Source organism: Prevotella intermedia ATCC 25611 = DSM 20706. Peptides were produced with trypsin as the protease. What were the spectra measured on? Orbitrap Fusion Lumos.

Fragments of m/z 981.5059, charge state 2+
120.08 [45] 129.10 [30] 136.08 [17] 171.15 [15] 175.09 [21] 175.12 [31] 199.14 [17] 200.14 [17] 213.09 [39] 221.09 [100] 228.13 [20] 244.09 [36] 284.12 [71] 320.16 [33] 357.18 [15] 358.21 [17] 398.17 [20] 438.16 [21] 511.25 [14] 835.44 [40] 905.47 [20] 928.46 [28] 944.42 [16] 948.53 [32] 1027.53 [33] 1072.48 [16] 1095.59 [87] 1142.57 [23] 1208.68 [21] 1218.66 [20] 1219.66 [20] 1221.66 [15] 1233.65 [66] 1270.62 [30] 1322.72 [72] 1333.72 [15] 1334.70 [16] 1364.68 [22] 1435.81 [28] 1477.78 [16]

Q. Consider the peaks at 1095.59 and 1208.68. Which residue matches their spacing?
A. The difference is 113.09, which corresponds to leucine or isoleucine (L/I), residue mass 113.08.

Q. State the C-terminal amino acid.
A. R (arginine).

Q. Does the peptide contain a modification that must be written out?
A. No, none.

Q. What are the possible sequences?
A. ENPDAINIFITANINFR (0.99)

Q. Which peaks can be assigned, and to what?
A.
  175.12 y1
  835.44 y7
  948.53 y8
  1095.59 y9
  1208.68 y10
  1322.72 y11
  1435.81 y12
  244.09 b2
  438.16 b4-H2O
  284.12 internal PDA
  398.17 internal NPDA
  511.25 internal PDAIN
  120.08 immonium F